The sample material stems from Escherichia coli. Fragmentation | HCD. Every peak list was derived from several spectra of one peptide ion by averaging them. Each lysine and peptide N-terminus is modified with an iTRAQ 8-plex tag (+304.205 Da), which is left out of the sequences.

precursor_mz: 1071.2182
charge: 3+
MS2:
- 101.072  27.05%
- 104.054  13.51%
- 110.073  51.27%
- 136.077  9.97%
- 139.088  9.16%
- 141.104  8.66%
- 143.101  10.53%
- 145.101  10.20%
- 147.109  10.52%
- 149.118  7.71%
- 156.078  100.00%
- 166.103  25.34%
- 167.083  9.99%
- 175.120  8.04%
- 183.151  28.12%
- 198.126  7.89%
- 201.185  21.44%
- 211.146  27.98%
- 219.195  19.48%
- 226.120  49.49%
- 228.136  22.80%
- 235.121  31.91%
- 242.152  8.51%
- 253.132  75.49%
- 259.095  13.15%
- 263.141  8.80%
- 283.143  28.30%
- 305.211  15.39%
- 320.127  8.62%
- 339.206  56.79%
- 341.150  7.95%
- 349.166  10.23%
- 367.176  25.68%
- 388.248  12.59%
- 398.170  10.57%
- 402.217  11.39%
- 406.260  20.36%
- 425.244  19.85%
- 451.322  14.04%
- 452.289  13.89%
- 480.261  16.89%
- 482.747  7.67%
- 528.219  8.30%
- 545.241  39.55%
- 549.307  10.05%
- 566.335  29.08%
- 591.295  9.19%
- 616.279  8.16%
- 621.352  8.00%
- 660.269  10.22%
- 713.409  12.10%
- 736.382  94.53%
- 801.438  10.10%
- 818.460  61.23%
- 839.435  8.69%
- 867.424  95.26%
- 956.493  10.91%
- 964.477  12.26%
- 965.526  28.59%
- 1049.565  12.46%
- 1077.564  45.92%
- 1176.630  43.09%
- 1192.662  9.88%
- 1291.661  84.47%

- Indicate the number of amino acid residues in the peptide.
  26 residues long.

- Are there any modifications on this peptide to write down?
  Modifications to report: none.

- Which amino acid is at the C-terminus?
  Histidine [H].

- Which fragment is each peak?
  y1 156.078, y2 253.132, y3 367.176, y4 480.261, y7 818.460, y8 965.526, y10 1192.662, b1 406.260, b3 621.352, b4 736.382, b5 867.424, b6 964.477, b7 1077.564, b8 1176.630, b9 1291.661, y2-18 235.121, y3-18 349.166, y5-17 591.295, y7-17 801.438, a5 839.435, a7 1049.565, int PI-28 183.151, int PQ-28 198.126, int PI 211.146, int PQ 226.120, int LN 228.136, int LQ 242.152, int PQG 283.143, int GFD 320.127, int PLQ 339.206, int DPQ 341.150, int DPQG 398.170, int PIVD 425.244, int PLQI 452.289, int PQGFD 545.241, int PLQIN 566.335, int PQGFDA 616.279, imm(Q) 101.072, imm(M) 104.054, imm(H) 110.073, tag ion 305.211

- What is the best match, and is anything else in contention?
  TTNDMPIVDPQGFDALNLFPLQINPH
Chance of being right: 99%

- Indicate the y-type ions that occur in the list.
  y1, y2, y3, y4, y7, y8 and y10.

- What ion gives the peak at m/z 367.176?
  For m/z 367.176, the assignment is y3: the last 3 residues (NPH), charge 1+.

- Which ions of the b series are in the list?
  b1, b3, b4, b5, b6, b7, b8 and b9.

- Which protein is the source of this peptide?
  Peptidase E (pepE, P0A7C6), residues 132 to 157.